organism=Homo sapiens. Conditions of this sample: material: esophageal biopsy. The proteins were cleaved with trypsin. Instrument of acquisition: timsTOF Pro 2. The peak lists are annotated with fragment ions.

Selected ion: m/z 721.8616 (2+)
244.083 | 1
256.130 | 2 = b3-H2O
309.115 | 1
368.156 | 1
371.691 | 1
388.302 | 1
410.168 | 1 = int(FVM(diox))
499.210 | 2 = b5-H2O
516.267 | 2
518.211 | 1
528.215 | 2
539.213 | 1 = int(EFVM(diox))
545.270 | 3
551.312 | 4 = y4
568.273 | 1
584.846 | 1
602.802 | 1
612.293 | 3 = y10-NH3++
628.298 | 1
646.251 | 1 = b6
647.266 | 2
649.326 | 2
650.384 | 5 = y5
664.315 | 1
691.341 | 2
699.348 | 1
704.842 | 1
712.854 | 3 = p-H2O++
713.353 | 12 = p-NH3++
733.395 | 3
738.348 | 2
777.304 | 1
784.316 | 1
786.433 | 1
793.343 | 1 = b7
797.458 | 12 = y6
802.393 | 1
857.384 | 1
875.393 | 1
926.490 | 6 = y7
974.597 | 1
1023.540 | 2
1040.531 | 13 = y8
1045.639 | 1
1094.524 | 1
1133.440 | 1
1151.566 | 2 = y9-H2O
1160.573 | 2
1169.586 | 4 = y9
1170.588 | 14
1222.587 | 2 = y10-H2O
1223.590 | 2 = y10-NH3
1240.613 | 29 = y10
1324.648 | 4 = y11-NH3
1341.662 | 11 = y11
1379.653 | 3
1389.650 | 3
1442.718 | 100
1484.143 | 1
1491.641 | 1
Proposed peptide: TTAENEFVM(diox)LKK
How sure: 80%
Lower-ranked matches: n/a
Measured neutral mass: 1441.709 Da